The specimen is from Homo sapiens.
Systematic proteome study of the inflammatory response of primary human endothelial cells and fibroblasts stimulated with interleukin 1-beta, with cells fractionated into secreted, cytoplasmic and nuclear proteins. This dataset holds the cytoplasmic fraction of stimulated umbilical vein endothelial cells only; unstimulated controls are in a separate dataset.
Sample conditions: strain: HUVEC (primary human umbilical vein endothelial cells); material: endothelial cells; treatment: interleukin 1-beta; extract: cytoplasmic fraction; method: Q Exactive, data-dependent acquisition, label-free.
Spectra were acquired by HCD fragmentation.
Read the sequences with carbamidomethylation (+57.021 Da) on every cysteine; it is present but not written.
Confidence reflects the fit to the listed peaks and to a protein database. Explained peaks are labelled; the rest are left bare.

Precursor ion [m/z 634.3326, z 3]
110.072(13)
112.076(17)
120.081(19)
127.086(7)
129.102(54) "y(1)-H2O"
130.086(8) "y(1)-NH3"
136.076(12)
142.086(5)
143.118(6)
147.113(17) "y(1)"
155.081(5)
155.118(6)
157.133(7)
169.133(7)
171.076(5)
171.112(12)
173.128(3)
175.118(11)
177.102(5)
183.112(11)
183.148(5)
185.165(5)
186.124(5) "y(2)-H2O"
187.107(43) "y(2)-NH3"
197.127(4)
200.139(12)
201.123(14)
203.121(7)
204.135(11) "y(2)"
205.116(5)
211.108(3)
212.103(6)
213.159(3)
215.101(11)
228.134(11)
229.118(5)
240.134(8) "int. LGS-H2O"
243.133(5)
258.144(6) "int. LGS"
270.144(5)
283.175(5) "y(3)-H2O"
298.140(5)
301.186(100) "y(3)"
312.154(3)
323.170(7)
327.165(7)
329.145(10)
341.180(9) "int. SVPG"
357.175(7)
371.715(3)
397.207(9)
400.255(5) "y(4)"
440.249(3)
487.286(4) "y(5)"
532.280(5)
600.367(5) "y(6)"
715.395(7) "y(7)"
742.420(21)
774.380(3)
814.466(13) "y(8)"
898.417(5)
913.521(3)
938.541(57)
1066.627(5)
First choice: SPECRLGSTVVDLSVPGK
Conf.: very strong
Not ruled out: none
Modifications: only the fixed ones
Elemental formula: C80H137N23O28S
Monoisotopic mass: 1899.9724 Da
Explained intensity: 43%
Backbone bonds with an ion: 8 of 17
From protein: Threonylcarbamoyl-AMP synthase (YRDC, Q86U90)
Measured neutral mass: 1899.976 Da
Order taken from the database: S1-V10